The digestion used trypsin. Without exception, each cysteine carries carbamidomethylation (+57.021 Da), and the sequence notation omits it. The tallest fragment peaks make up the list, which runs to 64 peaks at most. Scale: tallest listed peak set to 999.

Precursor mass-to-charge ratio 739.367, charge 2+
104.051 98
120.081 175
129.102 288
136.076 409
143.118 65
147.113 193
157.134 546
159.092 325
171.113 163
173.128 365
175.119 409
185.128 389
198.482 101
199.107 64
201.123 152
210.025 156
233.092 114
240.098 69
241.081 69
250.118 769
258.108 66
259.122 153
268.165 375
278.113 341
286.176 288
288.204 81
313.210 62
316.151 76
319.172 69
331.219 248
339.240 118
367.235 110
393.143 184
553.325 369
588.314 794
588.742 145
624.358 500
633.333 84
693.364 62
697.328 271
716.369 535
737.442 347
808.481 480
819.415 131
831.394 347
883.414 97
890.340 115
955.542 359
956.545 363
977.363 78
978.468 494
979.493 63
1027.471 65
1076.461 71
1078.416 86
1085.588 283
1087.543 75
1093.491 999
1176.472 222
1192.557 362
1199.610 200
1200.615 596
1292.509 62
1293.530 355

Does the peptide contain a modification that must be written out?
The answer is no.

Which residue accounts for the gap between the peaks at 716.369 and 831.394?
The interval measures 115.025 and matches aspartate (D), residue mass 115.027.

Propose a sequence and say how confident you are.
ALTVDFDQPTASGR
Estimated confidence: 99%
Not ruled out: none in contention

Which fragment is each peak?
y(1)+ +R at 175.119; y(3)+ +SG at 319.172; y(6)+ +PTA at 588.314; y(7)+ +Q at 716.369; y(8)+ +D at 831.394; y(9)+ +F at 978.468; y(10)+ +D at 1093.491; y(11)+ +V at 1192.557; b(2)+ +AL at 185.128; b(3)+ +T at 286.176; y(10)-NH3+ at 1076.461; b(3)-H2O+ at 268.165; b(4)-H2O+ at 367.235; a(2)+ at 157.134; int. TVD at 316.151; immonium F at 120.081
Likely co-fragmented peptide: NYDEFALAHQLR [z=2] - b(2)+ at 278.113; y(2)+ at 288.204; b(3)+ at 393.143; y(4)+ at 553.325; y(5)+ at 624.358; y(6)+ at 737.442; y(7)+ at 808.481; y(8)+ at 955.542; y(10)+ at 1199.610